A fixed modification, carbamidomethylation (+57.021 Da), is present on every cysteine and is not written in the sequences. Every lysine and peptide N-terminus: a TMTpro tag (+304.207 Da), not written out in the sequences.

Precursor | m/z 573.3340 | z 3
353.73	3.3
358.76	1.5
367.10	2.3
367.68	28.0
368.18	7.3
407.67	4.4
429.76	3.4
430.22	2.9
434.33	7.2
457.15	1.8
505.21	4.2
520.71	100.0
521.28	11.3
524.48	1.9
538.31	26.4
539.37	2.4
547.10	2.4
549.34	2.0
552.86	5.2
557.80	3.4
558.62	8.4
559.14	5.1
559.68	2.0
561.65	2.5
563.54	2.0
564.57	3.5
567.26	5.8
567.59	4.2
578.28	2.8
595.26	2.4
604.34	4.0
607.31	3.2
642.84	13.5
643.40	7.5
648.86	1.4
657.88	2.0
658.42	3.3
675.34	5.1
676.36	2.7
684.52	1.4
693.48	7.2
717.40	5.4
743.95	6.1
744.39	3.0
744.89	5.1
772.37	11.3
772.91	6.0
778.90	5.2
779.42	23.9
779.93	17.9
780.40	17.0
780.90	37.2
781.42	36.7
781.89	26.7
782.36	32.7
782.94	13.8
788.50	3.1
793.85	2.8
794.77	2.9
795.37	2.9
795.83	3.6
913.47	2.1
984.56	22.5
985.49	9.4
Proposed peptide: ESGRPVLAVTATGR
Confidence: near certain
Other contenders: none
Formula: C67[13C]7H129N21[15N]2O23
Precursor error: -0.3 ppm
Share of listed intensity explained: 24%
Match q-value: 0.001
From protein: Transcription-repair-coupling factor (mfd, A0A291QA05)
Precursor neutral mass: 1716.980 Da
Fragment assignments:
m/z 367.68: b4++
m/z 434.33: b1+
m/z 505.21: y5+
m/z 521.28: b2+
m/z 578.28: b3+
m/z 604.34: y6+
m/z 642.84: y13++
m/z 675.34: y7+
m/z 676.36: y7+ isotope
m/z 693.48: b11++
m/z 717.40: b4-NH3+
m/z 743.95: b12++
m/z 772.37: b13++
m/z 788.50: y8+
m/z 984.56: y10+
m/z 985.49: y10+ isotope

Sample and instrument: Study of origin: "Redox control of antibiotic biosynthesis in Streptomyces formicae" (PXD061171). Species: Streptomyces formicae. Sample conditions: material: whole-cell biomass; medium: SFM agar; time: 5 days growth. Digest: trypsin. Acquisition: CID on Orbitrap Eclipse. Fragment m/z values are accurate only to about 0.5.